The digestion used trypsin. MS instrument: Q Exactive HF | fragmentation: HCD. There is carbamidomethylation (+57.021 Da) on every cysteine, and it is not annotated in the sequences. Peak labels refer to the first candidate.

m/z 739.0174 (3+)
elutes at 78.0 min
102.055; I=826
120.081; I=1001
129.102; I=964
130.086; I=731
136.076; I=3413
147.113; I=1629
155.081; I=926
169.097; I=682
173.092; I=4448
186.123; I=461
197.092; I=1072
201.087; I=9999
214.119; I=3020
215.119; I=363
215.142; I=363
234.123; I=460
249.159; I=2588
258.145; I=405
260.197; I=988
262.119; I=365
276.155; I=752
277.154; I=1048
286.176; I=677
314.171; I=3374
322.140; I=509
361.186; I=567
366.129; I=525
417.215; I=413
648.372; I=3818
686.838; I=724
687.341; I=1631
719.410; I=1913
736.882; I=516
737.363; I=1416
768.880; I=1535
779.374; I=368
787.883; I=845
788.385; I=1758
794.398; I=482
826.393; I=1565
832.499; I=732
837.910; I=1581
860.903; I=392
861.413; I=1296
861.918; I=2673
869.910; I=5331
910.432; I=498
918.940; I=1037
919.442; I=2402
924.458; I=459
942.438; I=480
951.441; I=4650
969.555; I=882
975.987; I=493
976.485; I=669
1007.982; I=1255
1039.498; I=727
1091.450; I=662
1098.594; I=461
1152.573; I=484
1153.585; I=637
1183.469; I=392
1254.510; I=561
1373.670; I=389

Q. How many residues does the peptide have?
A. The peptide has 19 residues.

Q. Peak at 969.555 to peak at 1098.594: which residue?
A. The difference is 129.039, which corresponds to glutamate (E), residue mass 129.043.

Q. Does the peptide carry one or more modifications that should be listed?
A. Affirmative: oxidation on M8.

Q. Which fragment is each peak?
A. b_2 (201.087), y_15++ (869.910), y_16++ (951.441), a_2 (173.092), y_6 (648.372), Y immonium (136.076), b_3 (314.171), int(IY-CO) (249.159), y_16-CH4SO++ (919.442), y_7 (719.410), y_12++ (687.341), y_1 (147.113), y_15-CH4SO++ (837.910), y_14++ (826.393), y_13++ (768.880), y_17++ (1007.982), int(IY) (277.154), F immonium (120.081), y_2 (260.197), y_1-H2O (129.102), y_9 (969.555), E immonium (102.055), y_8 (832.499), y_1-NH3 (130.086), int(AP) (169.097), a_3 (286.176), y_17-CH4SO++ 13C (976.485), int(YSD) (366.129), y_13-CH4SO++ (736.882), y_17-CH4SO++ (975.987), y_14-CH4SO++ (794.398), y_16-H2O++ (942.438), y_10 (1098.594), y_15-H2O++ (860.903)

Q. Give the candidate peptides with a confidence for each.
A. AEIYSDYM[Oxidation]QEHLAPSGFLK
Probability correct: 99%
Alternatives: none

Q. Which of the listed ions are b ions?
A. b2 and b3.

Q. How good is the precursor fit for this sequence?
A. The theoretical value, m/z 739.0174, yields a relative error of 0.0 ppm.